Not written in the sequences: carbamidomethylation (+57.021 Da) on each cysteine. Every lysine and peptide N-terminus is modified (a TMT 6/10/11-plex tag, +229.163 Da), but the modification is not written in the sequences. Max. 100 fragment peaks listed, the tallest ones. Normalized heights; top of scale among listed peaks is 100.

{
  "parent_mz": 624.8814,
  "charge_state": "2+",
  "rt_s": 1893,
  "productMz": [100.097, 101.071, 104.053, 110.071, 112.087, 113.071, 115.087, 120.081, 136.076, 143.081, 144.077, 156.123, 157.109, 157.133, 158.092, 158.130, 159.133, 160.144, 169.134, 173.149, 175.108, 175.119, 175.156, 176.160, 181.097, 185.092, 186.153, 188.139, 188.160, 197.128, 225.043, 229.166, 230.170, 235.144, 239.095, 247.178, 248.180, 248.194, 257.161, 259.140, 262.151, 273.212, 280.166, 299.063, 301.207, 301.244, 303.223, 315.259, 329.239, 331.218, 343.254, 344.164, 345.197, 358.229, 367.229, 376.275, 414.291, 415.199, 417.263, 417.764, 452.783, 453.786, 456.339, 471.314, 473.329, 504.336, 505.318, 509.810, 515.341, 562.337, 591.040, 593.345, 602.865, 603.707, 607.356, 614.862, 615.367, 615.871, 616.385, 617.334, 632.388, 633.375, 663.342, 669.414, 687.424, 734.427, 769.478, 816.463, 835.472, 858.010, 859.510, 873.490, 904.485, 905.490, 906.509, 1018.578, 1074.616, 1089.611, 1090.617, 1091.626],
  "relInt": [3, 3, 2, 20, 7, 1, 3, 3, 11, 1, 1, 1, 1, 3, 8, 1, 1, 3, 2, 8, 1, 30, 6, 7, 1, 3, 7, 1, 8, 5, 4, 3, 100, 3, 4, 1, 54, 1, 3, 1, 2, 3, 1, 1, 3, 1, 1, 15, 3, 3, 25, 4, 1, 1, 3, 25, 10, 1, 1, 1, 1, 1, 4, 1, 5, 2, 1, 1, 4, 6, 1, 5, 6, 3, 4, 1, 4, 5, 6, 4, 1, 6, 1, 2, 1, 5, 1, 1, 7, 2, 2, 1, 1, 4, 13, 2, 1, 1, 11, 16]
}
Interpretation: IATTAGEK 99%
Molecular formula: C49[13C]8H99N11[15N]2O17; Monoisotopic mass: 1247.7491 Da; Error: -0.7 ppm; Matched intensity: 41%; Bonds covered: 7 of 7; Protein: Valine--tRNA ligase (VARS1, I3K5N1); Species: Oreochromis niloticus; Observed mass: 1247.748 Da; Termini: one end was not made by the enzyme; Order not shown by the fragments: none
Fragment assignments:
230.170	whole tag
315.259	a1
343.254	b1
376.275	y1
414.291	b2
505.318	y2
515.341	b3
562.337	y3
615.367	y4-H2O
615.871	parent-H2O(2+)
616.385	b4
633.375	y4
669.414	b5-H2O
687.424	b5
734.427	y5
835.472	y6
873.490	b7
906.509	y7

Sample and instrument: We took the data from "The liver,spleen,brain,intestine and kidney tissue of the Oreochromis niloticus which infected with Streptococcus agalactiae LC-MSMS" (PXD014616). organism=Oreochromis niloticus niloticus. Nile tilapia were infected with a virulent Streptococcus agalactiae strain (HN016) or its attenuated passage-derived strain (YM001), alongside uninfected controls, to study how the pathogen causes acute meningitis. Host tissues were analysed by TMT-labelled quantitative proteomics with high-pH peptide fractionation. Proteins were proteolysed with trypsin. Fragmentation was carried out by HCD, with Q Exactive as the instrument.